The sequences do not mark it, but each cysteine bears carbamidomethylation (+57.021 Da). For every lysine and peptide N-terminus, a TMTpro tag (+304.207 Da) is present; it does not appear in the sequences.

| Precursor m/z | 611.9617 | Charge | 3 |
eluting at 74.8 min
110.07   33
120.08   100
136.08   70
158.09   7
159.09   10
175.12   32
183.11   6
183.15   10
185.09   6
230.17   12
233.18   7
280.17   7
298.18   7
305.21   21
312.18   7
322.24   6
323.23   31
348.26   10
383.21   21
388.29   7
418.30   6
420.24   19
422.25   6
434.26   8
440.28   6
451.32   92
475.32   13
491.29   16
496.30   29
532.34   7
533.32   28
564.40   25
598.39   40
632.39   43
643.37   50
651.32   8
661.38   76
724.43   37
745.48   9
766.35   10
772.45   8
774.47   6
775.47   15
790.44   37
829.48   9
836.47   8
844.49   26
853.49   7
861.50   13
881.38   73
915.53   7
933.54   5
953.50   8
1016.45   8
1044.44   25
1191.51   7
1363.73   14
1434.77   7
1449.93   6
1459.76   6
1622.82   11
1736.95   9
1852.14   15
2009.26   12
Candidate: WCDDYFFIAHR - 99%
Modified residues: only the fixed ones | Precursor error: +0.2 ppm | Bond coverage: 10 of 10 | Protein: Oxygen-dependent coproporphyrinogen-III oxidase, mitochondrial (Cpox, Q3B7D0) | Species: Rattus norvegicus | Precursor neutral mass: 1832.863 Da | Residues the ladder does not order: none
Peak labels:
110.07,immonium H
120.08,immonium F
136.08,immonium Y
158.09,y_1-NH3
159.09,immonium W
175.12,y_1
305.21,tag ion
312.18,y_2
383.21,y_3
491.29,b_1
496.30,y_4
643.37,y_5
651.32,b_2
766.35,b_3
790.44,y_6
881.38,b_4
953.50,y_7
1016.45,a_5
1044.44,b_5
1191.51,b_6
Probably co-isolated: GLGEISAATEFK, charge 3, m/z 611.02; its peaks: y_1 451.32, b_2 475.32, b_3 532.34, y_2 598.39, b_4 661.38, b_5 774.47, b_6 861.50

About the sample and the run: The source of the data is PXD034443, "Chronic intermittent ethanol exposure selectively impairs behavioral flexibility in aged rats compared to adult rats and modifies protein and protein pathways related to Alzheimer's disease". The sample comes from Rattus norvegicus. Conditions of this sample: material: hippocampus; time: aged (70 weeks old at start); tmt mix: ethanol gavage and water gavage rats; fraction: 6. The protease here was trypsin. The measurements were made on Q Exactive HF.